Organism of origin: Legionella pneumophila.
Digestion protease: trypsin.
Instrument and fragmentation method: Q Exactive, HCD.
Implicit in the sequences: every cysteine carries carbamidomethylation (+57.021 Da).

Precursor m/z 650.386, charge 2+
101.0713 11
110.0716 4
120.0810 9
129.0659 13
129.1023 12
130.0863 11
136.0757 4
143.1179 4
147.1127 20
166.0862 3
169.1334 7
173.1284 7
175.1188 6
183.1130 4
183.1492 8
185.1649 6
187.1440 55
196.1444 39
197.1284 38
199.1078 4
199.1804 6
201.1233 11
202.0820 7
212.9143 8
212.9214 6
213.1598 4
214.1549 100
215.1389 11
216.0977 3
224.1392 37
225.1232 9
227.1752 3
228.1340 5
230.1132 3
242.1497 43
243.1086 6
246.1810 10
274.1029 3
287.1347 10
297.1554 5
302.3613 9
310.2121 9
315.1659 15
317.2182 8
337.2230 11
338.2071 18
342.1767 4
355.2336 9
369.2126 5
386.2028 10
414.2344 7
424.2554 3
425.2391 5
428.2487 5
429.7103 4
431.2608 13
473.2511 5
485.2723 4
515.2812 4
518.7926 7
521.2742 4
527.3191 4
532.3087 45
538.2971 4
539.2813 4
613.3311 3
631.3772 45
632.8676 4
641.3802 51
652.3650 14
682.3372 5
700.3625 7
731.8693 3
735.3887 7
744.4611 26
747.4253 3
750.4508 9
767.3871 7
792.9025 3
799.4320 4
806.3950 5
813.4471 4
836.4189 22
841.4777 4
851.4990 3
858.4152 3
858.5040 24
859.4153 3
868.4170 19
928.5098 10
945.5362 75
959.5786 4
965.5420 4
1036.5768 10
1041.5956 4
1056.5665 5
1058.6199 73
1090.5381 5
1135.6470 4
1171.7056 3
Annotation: y1 +K 147.1127; y2 +V 246.1810; y3 +A 317.2182; y4 +N 431.2608; y5 +T 532.3087; y6 +V 631.3772; y7 +L 744.4611; y8 +N 858.5040; y9 +S 945.5362; y10 +I 1058.6199; y11 +I 1171.7056; b2 +QI 242.1497; b3 +I 355.2336; y1-H2O 129.1023; y1-NH3 130.0863; y4-NH3 414.2344; y5-NH3 515.2812; y8-NH3 841.4777; y9-NH3 928.5098; y10-NH3 1041.5956; b2-H2O 224.1392; b2-NH3 225.1232; b3-H2O 337.2230; b3-NH3 338.2071; b4-H2O 424.2554; b4-NH3 425.2391; b5-H2O 538.2971; b5-NH3 539.2813; b6-NH3 652.3650; b7-H2O 750.4508; b8-H2O 851.4990; b9-H2O 965.5420; b10-H2O 1036.5768; b11-H2O 1135.6470; a1 101.0713; a2 214.1549; p-H2O²⁺ 641.3802; int. IS-CO 173.1284; int. IS-H2O 183.1130; int. LV-CO 185.1649; int. II-CO 199.1804; int. IS 201.1233; int. SN 202.0820; int. LV 213.1598; int. TN 216.0977; int. II 227.1752; int. NL 228.1340; int. TNA 287.1347; int. ISN-H2O 297.1554; int. ISN 315.1659; int. VTNA 386.2028; int. IISN 428.2487
Likeliest peptide: QIISNLVTNAVK
Probability: 99%
Mods: none
Molecular formula: C57H102N16O18
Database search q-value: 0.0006
Measured neutral mass: 1298.757 Da